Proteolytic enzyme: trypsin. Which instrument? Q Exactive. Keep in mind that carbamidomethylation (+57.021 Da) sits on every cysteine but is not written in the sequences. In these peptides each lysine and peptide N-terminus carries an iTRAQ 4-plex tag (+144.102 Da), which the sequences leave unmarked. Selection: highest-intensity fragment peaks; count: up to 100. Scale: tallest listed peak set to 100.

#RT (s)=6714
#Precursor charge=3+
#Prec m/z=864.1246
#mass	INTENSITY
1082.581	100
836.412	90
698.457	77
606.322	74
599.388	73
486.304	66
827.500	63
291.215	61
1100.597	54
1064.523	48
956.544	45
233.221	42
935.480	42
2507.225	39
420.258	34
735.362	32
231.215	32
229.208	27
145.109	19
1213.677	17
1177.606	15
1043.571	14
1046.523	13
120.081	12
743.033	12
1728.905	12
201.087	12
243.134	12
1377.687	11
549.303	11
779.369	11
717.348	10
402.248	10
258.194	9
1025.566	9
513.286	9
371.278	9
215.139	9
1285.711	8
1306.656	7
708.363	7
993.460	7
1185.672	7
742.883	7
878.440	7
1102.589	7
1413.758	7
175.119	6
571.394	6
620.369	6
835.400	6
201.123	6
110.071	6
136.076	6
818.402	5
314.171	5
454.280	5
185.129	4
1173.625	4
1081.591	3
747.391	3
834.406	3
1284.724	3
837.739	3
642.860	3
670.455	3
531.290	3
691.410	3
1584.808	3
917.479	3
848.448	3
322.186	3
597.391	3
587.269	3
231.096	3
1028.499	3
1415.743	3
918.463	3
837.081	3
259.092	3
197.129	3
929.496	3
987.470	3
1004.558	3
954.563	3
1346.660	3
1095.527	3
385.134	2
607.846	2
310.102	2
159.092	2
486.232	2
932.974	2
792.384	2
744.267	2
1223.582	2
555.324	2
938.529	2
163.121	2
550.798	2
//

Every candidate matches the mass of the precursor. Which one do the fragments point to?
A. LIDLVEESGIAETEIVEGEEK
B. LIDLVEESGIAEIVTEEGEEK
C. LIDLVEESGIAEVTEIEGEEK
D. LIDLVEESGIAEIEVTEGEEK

The answer is D.

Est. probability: 0.99
Assignments:
1082.581: b9-H2O
836.412: y6
698.457: b5
606.322: y4
599.388: b4
486.304: b3
827.500: b6
291.215: y1
1100.597: b9
1064.523: y8
956.544: b7
935.480: y7
420.258: y2
735.362: y5
145.109: cleaved tag
1213.677: b10
1177.606: y9
1043.571: b8
201.087: int. AE
243.134: int. EI
1377.687: y11
549.303: y3
717.348: y5-H2O
402.248: y2-H2O
258.194: b1
1025.566: b8-H2O
371.278: b2
215.139: int. EI-CO
1306.656: y10
1413.758: b12
571.394: a4
201.123: int. VT
818.402: y6-H2O
314.171: int. IAE
185.129: int. IA
1284.724: b11
531.290: y3-H2O
231.096: int. TE
259.092: int. EE
938.529: b7-H2O